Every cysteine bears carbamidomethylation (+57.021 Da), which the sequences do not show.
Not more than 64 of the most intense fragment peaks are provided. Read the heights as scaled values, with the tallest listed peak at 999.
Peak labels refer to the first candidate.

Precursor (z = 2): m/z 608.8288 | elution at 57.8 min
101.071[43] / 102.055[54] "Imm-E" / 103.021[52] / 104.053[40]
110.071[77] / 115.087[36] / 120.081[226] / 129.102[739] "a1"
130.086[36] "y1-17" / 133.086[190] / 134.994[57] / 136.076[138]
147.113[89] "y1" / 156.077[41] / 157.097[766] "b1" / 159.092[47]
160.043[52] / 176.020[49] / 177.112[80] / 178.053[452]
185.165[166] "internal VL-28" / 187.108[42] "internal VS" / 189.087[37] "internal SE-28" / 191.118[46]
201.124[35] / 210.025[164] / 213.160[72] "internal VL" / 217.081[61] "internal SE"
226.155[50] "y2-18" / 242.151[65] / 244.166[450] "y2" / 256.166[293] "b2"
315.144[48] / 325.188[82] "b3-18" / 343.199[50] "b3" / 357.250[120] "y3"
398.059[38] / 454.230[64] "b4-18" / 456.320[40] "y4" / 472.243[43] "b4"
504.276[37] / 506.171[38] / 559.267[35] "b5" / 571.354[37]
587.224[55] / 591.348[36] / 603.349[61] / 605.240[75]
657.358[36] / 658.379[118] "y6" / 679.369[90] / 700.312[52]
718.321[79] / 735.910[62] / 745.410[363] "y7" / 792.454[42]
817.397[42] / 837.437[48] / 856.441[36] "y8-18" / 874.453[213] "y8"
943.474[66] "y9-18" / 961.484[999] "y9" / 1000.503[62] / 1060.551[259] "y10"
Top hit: (+43.01)-LVSESSDVLPK
Match confidence: 90%
PTMs: carbamylation on the N-terminus
Monoisotopic mass: 1215.6347 Da
Explained intensity: 65%
Backbone bonds with an ion: 9 of 10
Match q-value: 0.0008
Protein match: Keratin, type II cytoskeletal 8 (KRT8, P05787)
Organism: Homo sapiens
Neutral mass: 1215.643 Da
Order taken from the database: S6-D7

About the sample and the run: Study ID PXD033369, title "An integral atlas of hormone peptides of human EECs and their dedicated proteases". The specimen is from Homo sapiens. Recorded for this sample: genotype: CPE knockout. For digestion, trypsin was used. Source instrument: Orbitrap Exploris 480.